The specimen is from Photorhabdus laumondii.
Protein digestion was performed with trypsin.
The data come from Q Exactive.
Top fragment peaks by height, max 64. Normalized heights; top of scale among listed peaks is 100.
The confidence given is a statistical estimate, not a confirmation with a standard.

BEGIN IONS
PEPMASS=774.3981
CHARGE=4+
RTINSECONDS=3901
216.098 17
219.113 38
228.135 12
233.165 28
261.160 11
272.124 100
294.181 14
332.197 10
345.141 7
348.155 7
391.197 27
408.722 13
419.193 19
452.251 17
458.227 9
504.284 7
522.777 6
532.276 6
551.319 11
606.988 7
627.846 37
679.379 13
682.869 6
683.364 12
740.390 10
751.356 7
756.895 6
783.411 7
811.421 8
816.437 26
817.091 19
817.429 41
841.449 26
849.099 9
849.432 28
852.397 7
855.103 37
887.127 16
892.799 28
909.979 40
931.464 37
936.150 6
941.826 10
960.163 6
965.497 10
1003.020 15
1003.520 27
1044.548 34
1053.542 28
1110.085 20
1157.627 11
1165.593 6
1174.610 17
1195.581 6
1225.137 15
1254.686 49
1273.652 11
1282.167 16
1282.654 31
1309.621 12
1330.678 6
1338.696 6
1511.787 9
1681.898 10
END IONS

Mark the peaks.
internal-NT = 216.098, internal-AF = 219.113, internal-LN = 228.135, internal-FL-CO = 233.165, internal-FL = 261.160, b3 = 272.124, y2 = 294.181, internal-AFL = 332.197, internal-NTE = 345.141, internal-EAF = 348.155, a4 = 391.197, y7++ = 408.722, b4 = 419.193, y4 = 452.251, internal-LNTE = 458.227, a5 = 504.284, y9++ = 522.777, b5 = 532.276, y5 = 551.319, y16+++ = 606.988, y11++ = 627.846, y6 = 679.379, y12-H2O++ = 682.869, y12-NH3++ = 683.364, y19+++ = 740.390, y20+++ = 783.411, y7 = 816.437, y21+++ = 817.091, y21+++ iso1 = 817.429, y15++ = 841.449, y22+++ = 855.103, y23+++ = 892.799, y16++ = 909.979, y8 = 931.464, y24+++ = 941.826, y25+++ = 965.497, y17++ = 1003.020, y17++ iso1 = 1003.520, y9 = 1044.548, y18++ = 1053.542, y19++ = 1110.085, y10 = 1157.627, y20-H2O++ = 1165.593, y20++ = 1174.610, y21++ = 1225.137, y11 = 1254.686, y23++ = 1338.696, y13 = 1511.787, y15 = 1681.898

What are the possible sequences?
AEAFLNTELTWHGIEQPLLDHQVSAFK (0.99)